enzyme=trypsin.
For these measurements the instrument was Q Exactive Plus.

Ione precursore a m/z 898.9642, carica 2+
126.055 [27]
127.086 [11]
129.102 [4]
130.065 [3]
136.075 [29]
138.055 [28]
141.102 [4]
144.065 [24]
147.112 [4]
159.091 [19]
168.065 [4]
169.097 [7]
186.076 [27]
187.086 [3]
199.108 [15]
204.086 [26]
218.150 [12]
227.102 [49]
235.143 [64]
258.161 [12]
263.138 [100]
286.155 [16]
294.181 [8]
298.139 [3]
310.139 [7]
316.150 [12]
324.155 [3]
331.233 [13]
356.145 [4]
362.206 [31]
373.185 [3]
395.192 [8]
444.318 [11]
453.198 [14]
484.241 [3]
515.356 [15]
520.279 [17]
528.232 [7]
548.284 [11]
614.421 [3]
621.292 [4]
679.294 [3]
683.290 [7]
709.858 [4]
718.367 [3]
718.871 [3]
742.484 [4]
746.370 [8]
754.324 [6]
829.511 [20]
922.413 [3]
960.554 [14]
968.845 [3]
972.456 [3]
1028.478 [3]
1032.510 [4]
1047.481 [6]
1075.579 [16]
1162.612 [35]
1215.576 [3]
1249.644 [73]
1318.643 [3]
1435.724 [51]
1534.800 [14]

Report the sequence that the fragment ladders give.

Precursor neutral mass is 1795.914 Da (m/z 898.9642, charge state 2+).

y ladder, starting at 19.018 for water plus a proton, read from the C-terminus:
y1 147.112: +128.094 = K
y2 218.150: +71.038 = A
y3 331.233: +113.083 = L/I
y4 444.318: +113.085 = L/I
y5 515.356: +71.038 = A
y6 614.421: +99.065 = V
y7 742.484: +128.063 = Q
y8 829.511: +87.027 = S
y9 960.554: +131.043 = M
y10 1075.579: +115.025 = D
y11 1162.612: +87.033 = S
y12 1249.644: +87.032 = S
y13 1435.724: +186.080 = W
y14 1534.800: +99.076 = V
Remaining mass between the last y ion and MH+: 262.12 = a gap that may be V + Y (this step gives no order)

Stepping through the b ions from the N-terminus, beginning from a proton (1.007):
b2 263.138: +262.131 = a gap that may be V + Y (this step gives no order)
b3 362.206: +99.068 = V
b4 548.284: +186.078 = W

Reading, N- to C-terminus: [262.131 Da]VWSSDMSQVALLAK (unresolved stretches are given as masses). I and L are not distinguished.

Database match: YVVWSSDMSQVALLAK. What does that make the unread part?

YV weighs 262.132, for the gap of 262.131.
Total: 1795.918 Da calculated, 1795.914 Da from the precursor.

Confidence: confident, 99%
Fragment assignments: 147.112 y1, 218.150 y2, 331.233 y3, 444.318 y4, 515.356 y5, 614.421 y6, 742.484 y7, 829.511 y8, 960.554 y9, 1075.579 y10, 1162.612 y11, 1249.644 y12, 1435.724 y13, 718.367 y13²⁺, 1534.800 y14, 263.138 b2, 362.206 b3, 548.284 b4, 129.102 y1-H2O, 709.858 y13-NH3²⁺, 235.143 a2, 258.161 internal VW-CO, 286.155 internal VW, 373.185 internal VWS, 136.075 Imm-Y, 159.091 Imm-W, 718.871 y13²⁺ isotope